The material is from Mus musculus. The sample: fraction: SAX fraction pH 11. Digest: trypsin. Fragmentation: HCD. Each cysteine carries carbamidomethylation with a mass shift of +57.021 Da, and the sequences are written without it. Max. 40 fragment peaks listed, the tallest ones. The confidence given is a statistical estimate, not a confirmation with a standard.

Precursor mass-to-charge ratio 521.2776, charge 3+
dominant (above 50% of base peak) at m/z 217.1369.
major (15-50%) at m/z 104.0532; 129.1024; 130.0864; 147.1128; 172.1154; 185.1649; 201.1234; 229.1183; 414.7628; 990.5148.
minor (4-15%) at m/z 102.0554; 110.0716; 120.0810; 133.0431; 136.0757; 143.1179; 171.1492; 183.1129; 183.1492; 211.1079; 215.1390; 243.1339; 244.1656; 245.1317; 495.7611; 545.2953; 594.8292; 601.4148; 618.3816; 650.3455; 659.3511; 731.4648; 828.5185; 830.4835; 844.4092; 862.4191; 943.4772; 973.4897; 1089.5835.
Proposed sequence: MIEVVCNDRLGKK - firm
Chemical formula: C65H116N20O20S2
Theoretical neutral mass: 1560.8116 Da
Precursor error: -0.4 ppm
Share of listed intensity explained: 67%
Backbone bonds with an ion: 7 of 12
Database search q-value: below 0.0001
Peaks accounted for: 102.0554 -> Imm-E, 104.0532 -> Imm-M, 129.1024 -> y1-H2O, 130.0864 -> y1-NH3, 133.0431 -> Imm-C(cam), 147.1128 -> y1, 201.1234 -> internal-EV-CO, 211.1079 -> internal-EV-H2O, 215.1390 -> internal-IE-CO, 217.1369 -> a2, 229.1183 -> internal-EV, 243.1339 -> internal-IE, 245.1317 -> b2, 495.7611 -> y8^2, 545.2953 -> y9^2, 594.8292 -> y10^2, 601.4148 -> y5, 650.3455 -> y11-H2O^2, 659.3511 -> y11^2, 830.4835 -> y7, 973.4897 -> y8-NH3, 990.5148 -> y8, 1089.5835 -> y9